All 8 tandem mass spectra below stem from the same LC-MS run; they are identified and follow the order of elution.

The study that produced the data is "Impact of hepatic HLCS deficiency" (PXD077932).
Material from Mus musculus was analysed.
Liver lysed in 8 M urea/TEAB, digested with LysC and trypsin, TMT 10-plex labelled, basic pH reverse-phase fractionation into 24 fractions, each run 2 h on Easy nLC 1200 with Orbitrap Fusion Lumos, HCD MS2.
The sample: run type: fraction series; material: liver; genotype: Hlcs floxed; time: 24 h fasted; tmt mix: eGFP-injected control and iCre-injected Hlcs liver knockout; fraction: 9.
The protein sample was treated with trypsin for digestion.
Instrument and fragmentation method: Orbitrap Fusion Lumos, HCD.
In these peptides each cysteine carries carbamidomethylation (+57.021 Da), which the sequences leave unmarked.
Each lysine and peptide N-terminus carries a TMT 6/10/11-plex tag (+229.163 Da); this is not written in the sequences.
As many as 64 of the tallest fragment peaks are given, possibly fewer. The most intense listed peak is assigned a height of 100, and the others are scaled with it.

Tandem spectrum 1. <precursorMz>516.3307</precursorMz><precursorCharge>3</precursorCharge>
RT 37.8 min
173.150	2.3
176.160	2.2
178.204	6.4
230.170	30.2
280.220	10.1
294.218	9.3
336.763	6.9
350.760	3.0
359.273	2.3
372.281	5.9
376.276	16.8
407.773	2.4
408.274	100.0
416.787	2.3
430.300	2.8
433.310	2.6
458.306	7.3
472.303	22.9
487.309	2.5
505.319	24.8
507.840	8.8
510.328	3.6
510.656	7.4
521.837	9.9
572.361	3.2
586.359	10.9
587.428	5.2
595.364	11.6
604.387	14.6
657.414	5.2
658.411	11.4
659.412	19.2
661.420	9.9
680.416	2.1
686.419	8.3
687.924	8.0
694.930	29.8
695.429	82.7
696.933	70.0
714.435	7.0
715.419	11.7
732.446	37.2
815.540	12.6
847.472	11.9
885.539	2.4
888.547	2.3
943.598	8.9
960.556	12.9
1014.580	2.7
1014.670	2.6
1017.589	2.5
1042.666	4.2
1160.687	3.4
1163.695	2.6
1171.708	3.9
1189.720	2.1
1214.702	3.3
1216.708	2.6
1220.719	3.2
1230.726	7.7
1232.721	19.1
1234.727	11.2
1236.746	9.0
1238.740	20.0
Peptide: KLDQVEK - high
Mods: only the fixed ones
Formula: C61[13C]12H126N13[15N]3O19
Calculated monoisotopic mass: 1545.9699 Da
Mass error: +0.3 ppm
Peaks accounted for: 408.274 is b3(2+), 732.446 is y4, 230.170 is cleaved tag, 505.319 is y2, 472.303 is b4(2+), 376.276 is y1, 604.387 is y3, 960.556 is y6, 815.540 is b3, 847.472 is y5, 715.419 is y4-NH3, 586.359 is b6(2+), 521.837 is b5(2+), 294.218 is b1(2+), 943.598 is b4, 510.656 is p-NH3(3+), 714.435 is y4-H2O, 587.428 is b1, 1042.666 is b5, 1171.708 is b6, 510.328 is p-H2O(3+), 350.760 is b2(2+), 1014.670 is a5, 487.309 is y2-H2O

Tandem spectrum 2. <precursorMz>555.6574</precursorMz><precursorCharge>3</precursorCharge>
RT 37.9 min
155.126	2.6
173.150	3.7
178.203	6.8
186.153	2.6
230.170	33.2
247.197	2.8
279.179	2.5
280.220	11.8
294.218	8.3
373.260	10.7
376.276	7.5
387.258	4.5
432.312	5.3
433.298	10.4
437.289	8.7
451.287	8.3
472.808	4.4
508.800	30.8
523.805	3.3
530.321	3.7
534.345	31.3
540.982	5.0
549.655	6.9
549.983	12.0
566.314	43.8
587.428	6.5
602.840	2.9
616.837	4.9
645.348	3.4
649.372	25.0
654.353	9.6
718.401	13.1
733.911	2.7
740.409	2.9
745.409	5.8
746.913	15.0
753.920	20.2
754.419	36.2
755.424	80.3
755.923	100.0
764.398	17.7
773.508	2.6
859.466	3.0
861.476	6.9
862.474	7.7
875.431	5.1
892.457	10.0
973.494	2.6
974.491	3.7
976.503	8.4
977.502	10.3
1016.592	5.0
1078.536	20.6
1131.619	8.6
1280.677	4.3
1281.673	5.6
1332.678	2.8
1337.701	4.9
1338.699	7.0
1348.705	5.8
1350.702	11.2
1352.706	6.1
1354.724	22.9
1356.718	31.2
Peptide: KWQDDTGK - high
Mods: only the fixed ones
Formula: C66[13C]12H124N15[15N]3O21
Calculated monoisotopic mass: 1663.9502 Da
Mass error: +0.1 ppm
Peaks accounted for: 566.314 is b5(2+), 230.170 is cleaved tag, 534.345 is y3, 508.800 is b4(2+), 649.372 is y4, 1078.536 is y7, 764.398 is y5, 549.983 is p-NH3(3+), 433.298 is y2, 892.457 is y6, 1131.619 is b5, 294.218 is b1(2+), 451.287 is b3(2+), 376.276 is y1, 549.655 is p-H2O(3+), 587.428 is b1, 875.431 is y6-NH3, 1016.592 is b4, 616.837 is b6(2+), 387.258 is b2(2+), 645.348 is b7(2+), 773.508 is b2

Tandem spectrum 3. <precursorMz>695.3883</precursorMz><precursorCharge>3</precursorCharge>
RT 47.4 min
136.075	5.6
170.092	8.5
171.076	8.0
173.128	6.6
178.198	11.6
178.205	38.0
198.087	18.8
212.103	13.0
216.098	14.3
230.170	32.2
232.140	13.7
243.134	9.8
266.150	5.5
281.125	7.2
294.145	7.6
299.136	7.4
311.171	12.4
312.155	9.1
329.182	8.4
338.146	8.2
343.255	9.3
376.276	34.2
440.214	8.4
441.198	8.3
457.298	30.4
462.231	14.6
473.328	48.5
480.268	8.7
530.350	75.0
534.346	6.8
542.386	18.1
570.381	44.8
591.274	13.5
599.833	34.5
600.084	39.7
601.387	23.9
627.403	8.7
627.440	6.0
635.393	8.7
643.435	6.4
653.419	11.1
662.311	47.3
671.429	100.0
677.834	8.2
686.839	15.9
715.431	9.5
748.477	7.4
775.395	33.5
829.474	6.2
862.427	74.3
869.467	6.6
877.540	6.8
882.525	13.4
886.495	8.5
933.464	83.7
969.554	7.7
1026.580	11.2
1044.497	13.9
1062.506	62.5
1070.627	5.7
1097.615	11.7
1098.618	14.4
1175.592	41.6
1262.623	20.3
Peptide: LNITPNSGATGNNAGPK - high
Mods: only the fixed ones
Formula: C83[13C]8H152N24[15N]2O29
Calculated monoisotopic mass: 2083.1428 Da
Mass error: +0.1 ppm
Peaks accounted for: 671.429 is b4, 530.350 is y3, 473.328 is y2, 570.381 is b3, 376.276 is y1, 230.170 is cleaved tag, 457.298 is b2, 601.387 is y4, 198.087 is SGA-H2O internal, 542.386 is a3, 1098.618 is b9 M+1, 216.098 is SGA internal, 882.525 is b6, 311.171 is NIT-H2O internal, 1097.615 is b9, 1026.580 is b8, 653.419 is b4-H2O, 715.431 is y5, 343.255 is b1, 886.495 is y7, 329.182 is NIT internal, 969.554 is b7, 299.136 is PNS internal, 281.125 is PNS-H2O internal, 869.467 is y7-NH3, 643.435 is a4, 829.474 is y6

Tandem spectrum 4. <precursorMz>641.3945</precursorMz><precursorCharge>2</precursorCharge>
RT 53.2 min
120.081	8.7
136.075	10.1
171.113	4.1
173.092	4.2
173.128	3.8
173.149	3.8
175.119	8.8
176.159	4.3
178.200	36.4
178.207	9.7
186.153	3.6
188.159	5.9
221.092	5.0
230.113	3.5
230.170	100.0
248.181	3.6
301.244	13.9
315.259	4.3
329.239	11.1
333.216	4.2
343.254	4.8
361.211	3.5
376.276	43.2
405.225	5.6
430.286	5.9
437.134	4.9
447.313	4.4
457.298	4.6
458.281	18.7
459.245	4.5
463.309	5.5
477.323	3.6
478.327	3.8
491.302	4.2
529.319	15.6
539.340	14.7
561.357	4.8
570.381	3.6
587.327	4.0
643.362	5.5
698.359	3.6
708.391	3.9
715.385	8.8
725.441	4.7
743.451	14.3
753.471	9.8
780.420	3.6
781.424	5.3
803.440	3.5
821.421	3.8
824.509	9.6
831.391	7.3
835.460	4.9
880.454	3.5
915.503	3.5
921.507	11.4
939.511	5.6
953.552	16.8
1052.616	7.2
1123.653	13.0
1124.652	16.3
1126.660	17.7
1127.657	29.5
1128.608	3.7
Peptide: VEALTYK - fairly high
Mods: only the fixed ones
Formula: C54[13C]8H102N10[15N]2O16
Calculated monoisotopic mass: 1280.7746 Da
Mass error: -0.1 ppm
Peaks accounted for: 230.170 is cleaved tag, 376.276 is y1, 458.281 is b2, 953.552 is y6, 529.319 is b3, 539.340 is y2, 743.451 is b5, 301.244 is a1, 329.239 is b1, 136.075 is imm Y, 753.471 is y4, 824.509 is y5, 430.286 is a2, 725.441 is b5-H2O

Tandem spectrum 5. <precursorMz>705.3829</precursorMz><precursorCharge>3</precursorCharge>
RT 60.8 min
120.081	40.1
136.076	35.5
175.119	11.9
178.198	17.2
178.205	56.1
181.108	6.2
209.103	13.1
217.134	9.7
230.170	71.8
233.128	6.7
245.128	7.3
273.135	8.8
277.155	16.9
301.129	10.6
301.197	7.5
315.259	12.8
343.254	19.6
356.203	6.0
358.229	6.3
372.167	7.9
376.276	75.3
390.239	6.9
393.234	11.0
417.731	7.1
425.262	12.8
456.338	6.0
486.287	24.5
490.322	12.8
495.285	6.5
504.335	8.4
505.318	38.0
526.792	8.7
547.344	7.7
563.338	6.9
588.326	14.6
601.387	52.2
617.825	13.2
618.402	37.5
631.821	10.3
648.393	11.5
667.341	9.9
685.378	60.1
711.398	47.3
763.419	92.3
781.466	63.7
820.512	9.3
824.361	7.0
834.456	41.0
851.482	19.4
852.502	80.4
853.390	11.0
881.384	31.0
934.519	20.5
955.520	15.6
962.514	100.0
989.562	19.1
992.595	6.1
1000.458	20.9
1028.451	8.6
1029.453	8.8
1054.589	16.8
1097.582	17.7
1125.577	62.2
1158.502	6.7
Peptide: LFGTDAQYHAYIEK - high
Mods: only the fixed ones
Formula: C93[13C]8H150N20[15N]2O27
Calculated monoisotopic mass: 2113.1250 Da
Mass error: +0.9 ppm
Peaks accounted for: 962.514 is b7, 763.419 is b5, 852.502 is y5, 376.276 is y1, 230.170 is cleaved tag, 781.466 is y4, 1125.577 is b8, 834.456 is b6, 120.081 is imm F, 505.318 is y2, 618.402 is y3, 136.076 is imm Y, 934.519 is a7, 343.254 is b1, 989.562 is y6, 1097.582 is a8, 277.155 is YI internal, 209.103 is HA internal, 490.322 is b2, 315.259 is a1, 648.393 is b4, 301.129 is YH internal, 631.821 is b9(2+), 667.341 is b10(2+), 273.135 is YH-CO internal, 372.167 is YHA internal, 547.344 is b3, 495.285 is y6(2+), 181.108 is HA-CO internal

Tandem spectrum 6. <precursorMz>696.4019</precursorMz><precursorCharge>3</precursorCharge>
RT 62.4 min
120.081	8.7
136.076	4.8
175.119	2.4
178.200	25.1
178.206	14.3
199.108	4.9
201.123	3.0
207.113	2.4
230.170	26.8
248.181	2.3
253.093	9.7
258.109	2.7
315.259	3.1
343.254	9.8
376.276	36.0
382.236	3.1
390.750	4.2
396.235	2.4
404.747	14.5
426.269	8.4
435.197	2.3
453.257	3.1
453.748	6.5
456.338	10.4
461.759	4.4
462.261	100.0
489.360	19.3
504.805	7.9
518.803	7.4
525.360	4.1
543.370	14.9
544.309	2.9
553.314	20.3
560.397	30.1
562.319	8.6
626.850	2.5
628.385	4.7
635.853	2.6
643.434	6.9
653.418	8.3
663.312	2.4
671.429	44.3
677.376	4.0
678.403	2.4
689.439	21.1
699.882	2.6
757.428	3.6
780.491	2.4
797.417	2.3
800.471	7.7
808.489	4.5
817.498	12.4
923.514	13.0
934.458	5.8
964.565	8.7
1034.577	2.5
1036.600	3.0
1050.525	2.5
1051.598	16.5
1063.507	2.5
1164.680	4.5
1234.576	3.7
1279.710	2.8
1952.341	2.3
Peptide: LLSQHDISFQEALK - high
Mods: only the fixed ones
Formula: C89[13C]8H157N21[15N]2O27
Calculated monoisotopic mass: 2086.1828 Da
Mass error: +0.5 ppm
Peaks accounted for: 462.261 is b6(2+), 671.429 is b4, 376.276 is y1, 560.397 is y3, 230.170 is cleaved tag, 689.439 is y4, 553.314 is b8-H2O(2+), 489.360 is y2, 1051.598 is y7, 543.370 is b3, 404.747 is b5(2+), 923.514 is b6, 817.498 is y5, 456.338 is b2, 343.254 is b1, 253.093 is HD internal, 964.565 is y6, 120.081 is imm F, 562.319 is b8(2+), 653.418 is b4-H2O, 800.471 is y5-NH3, 518.803 is b7(2+), 643.434 is a4, 453.748 is b6-NH3(2+), 1164.680 is y8, 808.489 is b5, 525.360 is b3-H2O, 315.259 is a1, 453.257 is b6-H2O(2+), 201.123 is LS internal, 1036.600 is b7, 1279.710 is y9, 258.109 is QE internal, 635.853 is b9(2+), 699.882 is b10(2+), 1034.577 is y7-NH3, 626.850 is b9-H2O(2+), 780.491 is a5, 396.235 is b5-NH3(2+)

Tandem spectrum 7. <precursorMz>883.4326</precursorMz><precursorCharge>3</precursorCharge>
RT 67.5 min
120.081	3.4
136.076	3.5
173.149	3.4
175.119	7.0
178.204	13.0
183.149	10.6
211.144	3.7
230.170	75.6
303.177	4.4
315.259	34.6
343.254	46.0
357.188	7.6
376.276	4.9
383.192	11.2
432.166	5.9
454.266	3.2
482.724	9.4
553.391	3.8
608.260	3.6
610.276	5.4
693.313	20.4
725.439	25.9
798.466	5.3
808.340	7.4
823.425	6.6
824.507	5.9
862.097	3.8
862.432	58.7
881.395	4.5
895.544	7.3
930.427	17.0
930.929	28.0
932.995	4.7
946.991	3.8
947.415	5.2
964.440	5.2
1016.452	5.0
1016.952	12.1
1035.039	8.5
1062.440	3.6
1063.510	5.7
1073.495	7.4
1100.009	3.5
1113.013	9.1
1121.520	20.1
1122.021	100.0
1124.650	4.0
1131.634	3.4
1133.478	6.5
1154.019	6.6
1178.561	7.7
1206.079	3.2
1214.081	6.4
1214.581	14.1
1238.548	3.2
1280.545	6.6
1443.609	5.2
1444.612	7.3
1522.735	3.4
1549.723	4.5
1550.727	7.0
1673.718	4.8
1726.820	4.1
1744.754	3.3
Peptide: LPIGDVATQYFADRDM(ox)FCAGR - fairly high
Mods: oxidation on M16
Formula: C113[13C]4H179N30[15N]O35S2
Calculated monoisotopic mass: 2647.2726 Da
Mass error: +1.3 ppm
Peaks accounted for: 230.170 is cleaved tag, 343.254 is b1, 315.259 is a1, 725.439 is b5, 693.313 is y6-CH4SO, 383.192 is PIGD internal, 808.340 is y7-CH4SO, 895.544 is b7, 175.119 is y1, 824.507 is b6, 610.276 is y5, 964.440 is y8-CH4SO, 303.177 is y3, 1124.650 is b9, 553.391 is b3, 862.097 is p-CH4SO(3+), 136.076 is imm Y, 120.081 is imm F

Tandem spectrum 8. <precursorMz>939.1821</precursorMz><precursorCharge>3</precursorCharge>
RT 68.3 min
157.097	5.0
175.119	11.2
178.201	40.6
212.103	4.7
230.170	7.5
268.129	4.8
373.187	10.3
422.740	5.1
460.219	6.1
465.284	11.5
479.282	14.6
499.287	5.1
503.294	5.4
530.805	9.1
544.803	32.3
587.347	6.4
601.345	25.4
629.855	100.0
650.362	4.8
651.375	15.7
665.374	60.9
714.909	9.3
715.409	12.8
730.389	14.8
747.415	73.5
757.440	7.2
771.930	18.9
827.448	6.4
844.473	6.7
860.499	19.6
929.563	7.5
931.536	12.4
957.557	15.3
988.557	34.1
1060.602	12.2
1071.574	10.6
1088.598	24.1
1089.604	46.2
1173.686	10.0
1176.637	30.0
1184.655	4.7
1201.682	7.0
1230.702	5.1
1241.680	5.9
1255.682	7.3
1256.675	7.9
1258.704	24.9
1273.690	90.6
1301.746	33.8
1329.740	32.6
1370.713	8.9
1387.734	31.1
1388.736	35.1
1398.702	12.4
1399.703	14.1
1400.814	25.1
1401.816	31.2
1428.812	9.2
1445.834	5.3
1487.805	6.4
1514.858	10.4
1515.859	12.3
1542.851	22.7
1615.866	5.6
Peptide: IREESLMLGAVNPSTGALPFQSLR - high
Mods: only the fixed ones
Formula: C121[13C]4H208N33[15N]O37S
Calculated monoisotopic mass: 2814.5265 Da
Mass error: -0.7 ppm
Peaks accounted for: 629.855 is b9(2+), 1273.690 is y12, 747.415 is y6, 665.374 is b10(2+), 1089.604 is y10, 1388.736 is y13 M+1, 988.557 is y9, 1301.746 is a10, 1329.740 is b10, 544.803 is b7(2+), 1401.816 is a11 M+1, 1387.734 is y13, 1176.637 is y11, 601.345 is b8(2+), 1400.814 is a11, 1258.704 is b9, 1088.598 is b7, 1542.851 is b12, 860.499 is y7, 771.930 is b12(2+), 957.557 is b6, 730.389 is y6-NH3, 479.282 is b6(2+), 715.409 is b11(2+) M+1, 931.536 is y8, 1515.859 is a12 M+1, 1060.602 is a7, 175.119 is y1, 1071.574 is b7-NH3, 1514.858 is a12, 373.187 is PFQ internal, 1173.686 is a8, 714.909 is b11(2+), 1428.812 is b11, 1370.713 is y13-NH3, 1256.675 is y12-NH3, 230.170 is cleaved tag, 929.563 is a6, 1255.682 is y12-H2O, 757.440 is b4, 1201.682 is b8, 844.473 is b5, 827.448 is b5-NH3, 460.219 is PFQS internal, 1241.680 is b9-NH3, 503.294 is y4, 1230.702 is a9, 422.740 is b5(2+), 650.362 is y5, 212.103 is NP internal, 1184.655 is b8-NH3